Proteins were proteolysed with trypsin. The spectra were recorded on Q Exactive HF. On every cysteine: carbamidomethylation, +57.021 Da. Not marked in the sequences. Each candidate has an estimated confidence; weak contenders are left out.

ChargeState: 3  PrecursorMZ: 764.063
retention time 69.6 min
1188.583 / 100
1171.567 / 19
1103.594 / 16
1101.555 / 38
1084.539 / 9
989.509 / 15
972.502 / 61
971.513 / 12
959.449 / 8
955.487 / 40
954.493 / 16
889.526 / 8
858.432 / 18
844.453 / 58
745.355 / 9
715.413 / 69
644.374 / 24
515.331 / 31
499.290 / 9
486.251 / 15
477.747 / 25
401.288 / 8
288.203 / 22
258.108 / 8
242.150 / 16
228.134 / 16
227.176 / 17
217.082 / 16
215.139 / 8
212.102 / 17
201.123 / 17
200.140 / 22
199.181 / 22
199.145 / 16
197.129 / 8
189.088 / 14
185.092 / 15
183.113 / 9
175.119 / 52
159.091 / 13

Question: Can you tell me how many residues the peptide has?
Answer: Its length is 20 residues.

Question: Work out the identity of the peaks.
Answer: [(1188.583, "y10"), (715.413, "y6"), (844.453, "y7"), (175.119, "y1"), (955.487, "y8-NH3"), (1101.555, "y9"), (515.331, "y4"), (644.374, "y5"), (199.181, "int(LL-CO)"), (288.203, "y2"), (200.140, "int(IN-CO)"), (1171.567, "y10-NH3"), (858.432, "b8-NH3"), (227.176, "int(LL)"), (201.123, "int(IS)"), (212.102, "b2-H2O"), (228.134, "int(IN)"), (954.493, "y8-H2O"), (242.150, "int(AGI)"), (217.082, "int(SE)"), (989.509, "b9"), (486.251, "b9-H2O(2+)"), (189.088, "int(SE-CO)"), (745.355, "b7-NH3"), (183.113, "int(IS-H2O)"), (258.108, "int(EQ)"), (401.288, "y3")]

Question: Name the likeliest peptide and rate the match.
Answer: QTFKEAGINISEQEAENLLR
Reliability: 99%

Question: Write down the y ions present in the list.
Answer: y1, y2, y3, y4, y5, y6, y7, y9 and y10.

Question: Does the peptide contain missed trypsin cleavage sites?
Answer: Missed cleavage count: 1; located after K4.

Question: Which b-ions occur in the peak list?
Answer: b9.

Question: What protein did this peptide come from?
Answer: EF-hand domain-containing protein (DPMN_154552, A0A9D4FNP6), residues 105 to 124.